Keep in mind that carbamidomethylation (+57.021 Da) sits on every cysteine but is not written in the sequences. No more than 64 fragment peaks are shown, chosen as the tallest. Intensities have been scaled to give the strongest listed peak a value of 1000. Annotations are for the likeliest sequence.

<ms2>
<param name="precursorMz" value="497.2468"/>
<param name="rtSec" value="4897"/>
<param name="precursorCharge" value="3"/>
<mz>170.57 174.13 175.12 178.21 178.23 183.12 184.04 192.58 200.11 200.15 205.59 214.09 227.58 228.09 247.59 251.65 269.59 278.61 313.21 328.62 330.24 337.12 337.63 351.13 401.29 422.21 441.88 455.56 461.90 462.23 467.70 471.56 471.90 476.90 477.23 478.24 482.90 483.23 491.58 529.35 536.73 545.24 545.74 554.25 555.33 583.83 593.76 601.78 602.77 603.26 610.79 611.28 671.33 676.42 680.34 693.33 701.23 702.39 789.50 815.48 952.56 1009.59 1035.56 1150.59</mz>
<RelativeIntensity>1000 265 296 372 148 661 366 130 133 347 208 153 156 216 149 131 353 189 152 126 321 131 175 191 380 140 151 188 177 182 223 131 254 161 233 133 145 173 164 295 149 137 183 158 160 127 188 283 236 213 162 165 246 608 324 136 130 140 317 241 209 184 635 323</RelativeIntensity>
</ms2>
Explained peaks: 175.12 is y1 +R, 401.29 is y3 +LL, 529.35 is y4 +Q, 676.42 is y5 +F, 789.50 is y6 +L, 952.56 is y7 +Y, 1009.59 is y8 +G, 313.21 is b2 +RR, 269.59 is b4(2+) +D[+52.9115]G, 701.23 is b5 +Y, 351.13 is b5(2+)
Peptide call: RRDGYLFQLLR + an iron(III) ion in place of three protons (+52.911 Da) (site open)
Certainty: high
Alternative assignments: -

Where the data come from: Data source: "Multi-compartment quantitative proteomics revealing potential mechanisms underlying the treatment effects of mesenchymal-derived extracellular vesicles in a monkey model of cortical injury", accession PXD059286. This one is from Macaca mulatta. Recorded for this sample: material: depleted plasma; health: cortical injury of primary motor cortex; time: 14 days after injury (before second infusion). Proteins were proteolysed with trypsin. The peptide ions were fragmented by HCD; the mass spectrometer was Orbitrap Fusion Lumos.